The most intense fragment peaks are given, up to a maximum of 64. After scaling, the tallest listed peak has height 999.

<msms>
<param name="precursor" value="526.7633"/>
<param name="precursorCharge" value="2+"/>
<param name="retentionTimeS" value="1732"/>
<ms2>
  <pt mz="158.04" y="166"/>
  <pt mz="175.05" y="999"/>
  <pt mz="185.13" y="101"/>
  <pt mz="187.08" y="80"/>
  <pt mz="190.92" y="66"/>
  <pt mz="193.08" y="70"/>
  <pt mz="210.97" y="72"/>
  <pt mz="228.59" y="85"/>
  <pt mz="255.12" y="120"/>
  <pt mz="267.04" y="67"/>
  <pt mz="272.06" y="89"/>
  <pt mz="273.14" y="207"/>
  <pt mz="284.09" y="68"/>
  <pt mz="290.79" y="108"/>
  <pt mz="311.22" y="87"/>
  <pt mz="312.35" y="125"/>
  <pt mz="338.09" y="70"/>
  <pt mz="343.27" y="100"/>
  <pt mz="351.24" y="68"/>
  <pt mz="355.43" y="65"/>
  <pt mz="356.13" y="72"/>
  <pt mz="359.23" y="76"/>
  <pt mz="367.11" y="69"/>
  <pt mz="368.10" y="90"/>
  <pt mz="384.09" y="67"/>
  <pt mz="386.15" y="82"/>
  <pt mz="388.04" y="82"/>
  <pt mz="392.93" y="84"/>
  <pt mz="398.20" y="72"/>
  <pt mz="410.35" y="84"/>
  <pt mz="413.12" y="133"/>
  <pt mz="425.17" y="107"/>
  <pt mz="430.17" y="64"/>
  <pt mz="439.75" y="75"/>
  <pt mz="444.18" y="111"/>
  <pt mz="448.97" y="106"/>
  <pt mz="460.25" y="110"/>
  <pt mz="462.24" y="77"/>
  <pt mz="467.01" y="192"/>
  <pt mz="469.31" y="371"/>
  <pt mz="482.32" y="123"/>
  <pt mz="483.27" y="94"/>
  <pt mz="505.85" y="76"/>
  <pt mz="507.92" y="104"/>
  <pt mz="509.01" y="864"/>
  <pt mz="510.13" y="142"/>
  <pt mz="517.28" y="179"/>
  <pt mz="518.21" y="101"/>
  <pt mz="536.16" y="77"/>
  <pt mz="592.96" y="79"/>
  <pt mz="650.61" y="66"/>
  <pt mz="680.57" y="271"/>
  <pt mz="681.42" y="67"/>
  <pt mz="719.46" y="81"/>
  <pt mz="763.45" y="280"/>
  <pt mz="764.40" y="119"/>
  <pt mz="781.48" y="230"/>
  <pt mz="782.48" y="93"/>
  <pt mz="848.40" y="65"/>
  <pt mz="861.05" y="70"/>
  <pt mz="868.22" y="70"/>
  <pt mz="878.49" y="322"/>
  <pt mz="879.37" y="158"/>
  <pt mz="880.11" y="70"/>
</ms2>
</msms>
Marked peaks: 175.05: y1 | 460.25: y4 | 517.28: y5 | 680.57: y6 | 781.48: y7 | 469.31: y8^2+ | 272.06: b2 | 536.16: b4 | 763.45: b7 | 878.49: b8 | 273.14: y2-NH3 | 255.12: b2-NH3 | 355.43: b3-H2O | 356.13: b3-NH3 | 681.42: y6 isotope | 764.40: b7 isotope | 782.48: y7 isotope | 879.37: b8 isotope
Proposed peptide: DRTYGGLDR
Match confidence: 99%
Molecular formula: C43H69N15O16; Bond coverage: 7 of 8; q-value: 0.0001; From protein: LPS-assembly protein LptD (lptD, Q8XA13); Location: 543-551; Taxon: Escherichia coli; Precursor neutral mass: 1051.512 Da; Residues the ladder does not order: G6-L7

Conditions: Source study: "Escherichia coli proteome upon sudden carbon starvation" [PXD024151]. This one is from Escherichia coli. Sample conditions: material: cells. Protease for the digest: trypsin. Tandem mass spectra were obtained on LTQ Orbitrap Elite by means of CID fragmentation. Fragment tolerance: 0.5 m/z.